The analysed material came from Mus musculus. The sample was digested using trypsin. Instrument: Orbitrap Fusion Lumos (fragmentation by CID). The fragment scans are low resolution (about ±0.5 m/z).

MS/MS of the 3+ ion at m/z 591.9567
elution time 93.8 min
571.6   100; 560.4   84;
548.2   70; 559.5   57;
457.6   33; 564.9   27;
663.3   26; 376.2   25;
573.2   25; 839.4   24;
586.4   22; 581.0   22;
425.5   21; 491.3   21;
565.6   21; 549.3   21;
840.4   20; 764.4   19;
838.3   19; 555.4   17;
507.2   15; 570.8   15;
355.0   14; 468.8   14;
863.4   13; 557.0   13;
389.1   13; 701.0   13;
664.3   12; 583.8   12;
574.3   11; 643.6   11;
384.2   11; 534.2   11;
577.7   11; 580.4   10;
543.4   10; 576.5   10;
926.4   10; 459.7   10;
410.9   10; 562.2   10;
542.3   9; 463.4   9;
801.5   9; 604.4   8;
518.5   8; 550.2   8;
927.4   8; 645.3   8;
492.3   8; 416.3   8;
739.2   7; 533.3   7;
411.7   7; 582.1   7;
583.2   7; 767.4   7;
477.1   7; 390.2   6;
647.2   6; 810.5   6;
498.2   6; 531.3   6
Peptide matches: {"(tmt)-C(cam)M(ox)TTVSWDGDK(tmt)": 0.99}
Modified residues: a TMT 6/10/11-plex tag on the N-terminus, carbamidomethylation on C1, oxidation on M2 and a TMT 6/10/11-plex tag on K11; Formula: C69[13C]8H122N16[15N]2O25S2; Calculated monoisotopic mass: 1772.8479 Da; Share of listed intensity explained: 24%; Backbone bonds with an ion: 7 of 10; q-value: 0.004; Organism: Mus musculus; Observed mass: 1772.848 Da
Assignments: {"376.2": "y1+", "416.3": "y5-H2O++", "463.4": "b6++", "468.8": "y6++", "491.3": "y2+", "492.3": "y2+ isotope", "518.5": "y7++", "531.3": "y3-NH3+", "548.2": "y3+", "549.3": "y3+ isotope", "645.3": "y4-H2O+", "663.3": "y4+", "664.3": "y4+ isotope", "739.2": "b4+", "838.3": "b5+"}